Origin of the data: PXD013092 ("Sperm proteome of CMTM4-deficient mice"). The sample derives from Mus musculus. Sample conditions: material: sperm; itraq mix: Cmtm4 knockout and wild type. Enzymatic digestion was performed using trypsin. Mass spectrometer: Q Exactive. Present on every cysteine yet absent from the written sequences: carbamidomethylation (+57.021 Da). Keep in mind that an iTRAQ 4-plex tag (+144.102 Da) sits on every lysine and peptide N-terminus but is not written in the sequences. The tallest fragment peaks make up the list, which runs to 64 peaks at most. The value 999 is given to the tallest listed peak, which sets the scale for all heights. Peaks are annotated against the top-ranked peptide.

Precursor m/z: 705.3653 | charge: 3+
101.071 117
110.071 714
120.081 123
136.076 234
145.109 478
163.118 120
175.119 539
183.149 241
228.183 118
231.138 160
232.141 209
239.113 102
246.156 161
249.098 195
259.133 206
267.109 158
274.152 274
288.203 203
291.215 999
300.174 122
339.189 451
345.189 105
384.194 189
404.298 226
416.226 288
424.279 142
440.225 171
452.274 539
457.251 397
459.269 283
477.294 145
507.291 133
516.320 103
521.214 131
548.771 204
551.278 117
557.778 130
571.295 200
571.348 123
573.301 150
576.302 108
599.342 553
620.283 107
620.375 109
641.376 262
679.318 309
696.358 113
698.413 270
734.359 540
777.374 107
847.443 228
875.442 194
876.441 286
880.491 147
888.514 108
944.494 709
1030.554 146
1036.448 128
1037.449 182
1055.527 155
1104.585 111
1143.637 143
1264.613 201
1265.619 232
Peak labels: 101.071 Imm-Q | 110.071 Imm-H | 120.081 Imm-F | 136.076 Imm-Y | 145.109 intact tag | 175.119 y1 | 300.174 b4++ | 339.189 b2 | 424.279 a3 | 440.225 y4-NH3 | 452.274 b3 | 457.251 y4 | 571.295 y5 | 571.348 a4 | 599.342 b4 | 698.413 b5 | 734.359 y6 | 847.443 y7 | 944.494 y8 | 1055.527 y9-NH3
Candidate sequences:
- GHIFVQTDQPIYNPGQR	almost certain
Modified residues: only the fixed ones
Molecular formula: C92[13C]3H144N27[15N]O27
Monoisotopic mass: 2113.0827 Da
Mass error: -4.1 ppm
Bonds covered: 10 of 16
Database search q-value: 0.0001
Precursor neutral mass: 2113.074 Da